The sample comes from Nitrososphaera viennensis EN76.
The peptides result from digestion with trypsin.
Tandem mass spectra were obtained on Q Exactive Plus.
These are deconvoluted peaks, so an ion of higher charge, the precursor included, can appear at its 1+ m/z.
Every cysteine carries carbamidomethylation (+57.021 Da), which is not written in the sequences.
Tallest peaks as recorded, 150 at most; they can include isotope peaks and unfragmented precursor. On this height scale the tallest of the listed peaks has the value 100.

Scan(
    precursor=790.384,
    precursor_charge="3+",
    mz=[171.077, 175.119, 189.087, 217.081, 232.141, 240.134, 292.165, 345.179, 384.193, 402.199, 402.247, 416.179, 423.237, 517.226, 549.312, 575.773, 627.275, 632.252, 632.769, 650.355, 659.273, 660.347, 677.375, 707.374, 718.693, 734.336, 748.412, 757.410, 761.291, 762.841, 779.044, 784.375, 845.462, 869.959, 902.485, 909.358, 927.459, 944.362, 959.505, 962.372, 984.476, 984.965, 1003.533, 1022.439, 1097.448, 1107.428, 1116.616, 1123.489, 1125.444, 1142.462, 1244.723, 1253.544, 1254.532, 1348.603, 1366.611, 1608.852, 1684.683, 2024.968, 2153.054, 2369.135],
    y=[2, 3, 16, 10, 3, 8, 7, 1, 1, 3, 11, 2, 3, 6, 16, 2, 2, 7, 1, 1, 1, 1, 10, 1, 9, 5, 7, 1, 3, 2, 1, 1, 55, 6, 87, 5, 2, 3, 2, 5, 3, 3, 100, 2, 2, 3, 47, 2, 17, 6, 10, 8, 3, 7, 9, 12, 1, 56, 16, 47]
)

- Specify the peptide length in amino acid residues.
  Residue count: 23.

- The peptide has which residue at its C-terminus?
  The residue is arginine (R).

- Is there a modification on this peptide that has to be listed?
  No modification to report.

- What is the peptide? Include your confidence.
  {"SEKGDDEGGSYKLTGPAQFGLGR": "99%"}

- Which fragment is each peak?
  175.119 = y1, 232.141 = y2, 402.247 = y4, 549.312 = y5, 677.375 = y6, 748.412 = y7, 845.462 = y8, 423.237 = y8²⁺, 902.485 = y9, 1003.533 = y10, 1116.616 = y11, 1244.723 = y12, 1608.852 = y16, 984.476 = y19²⁺, 2024.968 = y20, 2153.054 = y21, 217.081 = b2, 345.179 = b3, 402.199 = b4, 517.226 = b5, 632.252 = b6, 761.291 = b7, 962.372 = b10, 1125.444 = b11, 1253.544 = b12, 627.275 = b12²⁺, 1366.611 = b13, 734.336 = b14²⁺, 762.841 = b15²⁺, 660.347 = y6-NH3, 384.193 = b4-H2O, 944.362 = b10-H2O, 1107.428 = b11-H2O, 1348.603 = b13-H2O, 189.087 = a2, 784.375 = prec-H2O³⁺, 2369.135 = prec, 292.165 = internal YK, 416.179 = internal KGDD

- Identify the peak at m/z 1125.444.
  Assignment for m/z 1125.444: b11, i.e. the first 11 residues (SEKGDDEGGSY), charge 1+.